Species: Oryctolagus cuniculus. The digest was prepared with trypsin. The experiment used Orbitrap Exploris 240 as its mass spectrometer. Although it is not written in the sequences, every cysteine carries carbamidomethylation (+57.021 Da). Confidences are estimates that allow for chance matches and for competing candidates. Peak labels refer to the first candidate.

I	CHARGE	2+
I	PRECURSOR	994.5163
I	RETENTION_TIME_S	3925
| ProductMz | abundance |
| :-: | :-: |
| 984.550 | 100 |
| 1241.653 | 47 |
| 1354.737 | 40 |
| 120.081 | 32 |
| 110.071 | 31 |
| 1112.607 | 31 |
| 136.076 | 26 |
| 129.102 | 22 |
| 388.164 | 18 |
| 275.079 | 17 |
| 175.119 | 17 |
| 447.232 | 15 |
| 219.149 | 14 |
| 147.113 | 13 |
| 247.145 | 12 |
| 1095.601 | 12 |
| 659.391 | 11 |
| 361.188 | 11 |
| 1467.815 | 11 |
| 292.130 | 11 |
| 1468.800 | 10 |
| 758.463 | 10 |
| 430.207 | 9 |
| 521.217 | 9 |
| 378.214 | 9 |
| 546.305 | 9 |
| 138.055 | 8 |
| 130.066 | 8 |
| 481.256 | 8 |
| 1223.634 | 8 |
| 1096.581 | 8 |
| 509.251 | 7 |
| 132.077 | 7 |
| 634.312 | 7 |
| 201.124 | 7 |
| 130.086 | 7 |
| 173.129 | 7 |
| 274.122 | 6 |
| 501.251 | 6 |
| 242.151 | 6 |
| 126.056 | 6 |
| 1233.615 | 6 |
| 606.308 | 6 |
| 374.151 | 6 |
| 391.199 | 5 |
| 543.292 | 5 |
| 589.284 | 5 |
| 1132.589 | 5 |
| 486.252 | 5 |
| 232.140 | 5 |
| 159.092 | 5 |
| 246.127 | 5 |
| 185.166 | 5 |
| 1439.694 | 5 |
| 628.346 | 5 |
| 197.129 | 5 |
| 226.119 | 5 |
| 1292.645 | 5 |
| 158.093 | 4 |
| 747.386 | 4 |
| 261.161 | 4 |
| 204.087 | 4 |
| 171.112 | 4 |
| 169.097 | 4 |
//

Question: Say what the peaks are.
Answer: 175.119 y1 +R, 232.140 y2 +G, 447.232 y5 +SGA, 546.305 y6 +V, 659.391 y7 +L, 758.463 y8 +V, 984.550 y10 +PE, 1112.607 y11 +Q, 1241.653 y12 +E, 1354.737 y13 +L, 1467.815 y14 +L, 247.145 b2 +FV, 361.188 b3 +N, 521.217 b4 +C, 634.312 b5 +L, 747.386 b6 +L, 158.093 y1-NH3, 430.207 y5-NH3, 1095.601 y11-NH3, 1223.634 y12-H2O, 219.149 a2, 606.308 a5, 226.119 QP internal, 246.127 CL-CO internal, 274.122 CL internal, 374.151 VNC internal, 388.164 NCL internal, 501.251 NCLL internal, 120.081 immonium F

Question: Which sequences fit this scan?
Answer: {"FVNCLLEQPEVLVSGAGR": "99%"}

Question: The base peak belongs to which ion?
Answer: m/z 984.550 corresponds to y10, i.e. the last 10 residues (PEVLVSGAGR), charge 1+.

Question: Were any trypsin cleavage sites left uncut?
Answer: None present.

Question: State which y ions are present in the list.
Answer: y1, y2, y5, y6, y7, y8, y10, y11, y12, y13 and y14.

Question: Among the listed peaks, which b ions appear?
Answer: b2, b3, b4, b5 and b6.